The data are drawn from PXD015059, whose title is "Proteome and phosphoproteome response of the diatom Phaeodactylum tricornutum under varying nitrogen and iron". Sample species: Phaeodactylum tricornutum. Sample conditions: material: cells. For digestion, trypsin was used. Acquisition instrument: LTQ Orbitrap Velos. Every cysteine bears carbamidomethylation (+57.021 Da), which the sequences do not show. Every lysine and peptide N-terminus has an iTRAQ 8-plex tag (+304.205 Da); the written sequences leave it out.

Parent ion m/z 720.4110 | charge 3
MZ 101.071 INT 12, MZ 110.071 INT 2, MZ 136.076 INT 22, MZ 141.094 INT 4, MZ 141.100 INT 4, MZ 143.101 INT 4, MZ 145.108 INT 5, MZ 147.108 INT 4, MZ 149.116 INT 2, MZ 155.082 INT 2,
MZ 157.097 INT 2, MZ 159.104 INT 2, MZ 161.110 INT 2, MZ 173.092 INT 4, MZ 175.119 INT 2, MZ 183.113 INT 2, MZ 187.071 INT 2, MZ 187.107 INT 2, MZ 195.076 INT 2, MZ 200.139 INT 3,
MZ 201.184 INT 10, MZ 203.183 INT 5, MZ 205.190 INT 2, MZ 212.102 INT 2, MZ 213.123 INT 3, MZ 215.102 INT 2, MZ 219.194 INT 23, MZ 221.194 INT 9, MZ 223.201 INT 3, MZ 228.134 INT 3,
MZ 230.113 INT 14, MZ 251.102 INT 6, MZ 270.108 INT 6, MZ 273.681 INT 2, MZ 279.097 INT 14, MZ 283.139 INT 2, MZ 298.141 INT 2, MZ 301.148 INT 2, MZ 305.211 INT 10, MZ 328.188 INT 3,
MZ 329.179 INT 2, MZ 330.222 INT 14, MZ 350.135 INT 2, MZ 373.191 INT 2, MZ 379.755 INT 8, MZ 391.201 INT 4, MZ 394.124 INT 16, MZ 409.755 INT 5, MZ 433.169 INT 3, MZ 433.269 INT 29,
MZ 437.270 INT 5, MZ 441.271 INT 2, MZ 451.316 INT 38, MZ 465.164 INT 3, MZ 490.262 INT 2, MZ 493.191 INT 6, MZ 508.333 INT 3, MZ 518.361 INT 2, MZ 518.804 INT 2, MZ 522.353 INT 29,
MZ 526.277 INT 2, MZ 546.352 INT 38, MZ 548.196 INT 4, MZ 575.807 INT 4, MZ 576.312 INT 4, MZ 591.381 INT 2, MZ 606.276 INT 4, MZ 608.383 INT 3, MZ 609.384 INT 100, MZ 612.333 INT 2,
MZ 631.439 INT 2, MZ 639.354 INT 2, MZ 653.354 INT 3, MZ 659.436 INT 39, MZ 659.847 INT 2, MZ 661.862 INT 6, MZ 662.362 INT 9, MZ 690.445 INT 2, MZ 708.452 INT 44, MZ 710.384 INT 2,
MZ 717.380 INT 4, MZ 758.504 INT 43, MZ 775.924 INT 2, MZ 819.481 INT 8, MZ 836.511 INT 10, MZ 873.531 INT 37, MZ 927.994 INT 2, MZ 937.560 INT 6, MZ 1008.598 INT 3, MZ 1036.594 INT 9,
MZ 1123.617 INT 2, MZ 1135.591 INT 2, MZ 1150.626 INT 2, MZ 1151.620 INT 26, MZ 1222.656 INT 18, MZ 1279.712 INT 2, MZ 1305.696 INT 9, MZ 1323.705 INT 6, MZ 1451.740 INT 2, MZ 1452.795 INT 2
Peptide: QILVDYDATQVSAK (confidence 0.99)
PTMs: only the fixed ones
Elemental formula: C82[13C]14H159N23[15N]2O30
Theoretical neutral mass: 2158.2095 Da
Intensity explained: 75%
Bond coverage: 13 of 13
Peaks accounted for: [(451.316, "y1 +K"), (522.353, "y2 +A"), (609.384, "y3 +S"), (708.452, "y4 +V"), (836.511, "y5 +Q"), (937.560, "y6 +T"), (1008.598, "y7 +A"), (1123.617, "y8 +D"), (433.269, "b1 +Q"), (546.352, "b2 +I"), (659.436, "b3 +L"), (758.504, "b4 +V"), (873.531, "b5 +D"), (1036.594, "b6 +Y"), (1151.620, "b7 +D"), (1222.656, "b8 +A"), (1323.705, "b9 +T"), (690.445, "y4-H2O"), (819.481, "y5-NH3"), (409.755, "y5-H2O++"), (1305.696, "b9-H2O"), (518.361, "a2"), (631.439, "a3"), (155.082, "int AT-H2O"), (173.092, "int AT"), (187.071, "int DA"), (187.107, "int VS"), (200.139, "int QV-CO"), (212.102, "int TQ-H2O"), (215.102, "int VD"), (228.134, "int QV"), (230.113, "int TQ"), (251.102, "int DY-CO"), (279.097, "int DY"), (283.139, "int ATQ-H2O"), (301.148, "int ATQ"), (328.188, "int LVD"), (329.179, "int TQV"), (350.135, "int YDA"), (394.124, "int DYD"), (441.271, "int ILVD"), (493.191, "int VDYD"), (101.071, "imm Q"), (136.076, "imm Y"), (305.211, "tag ion")]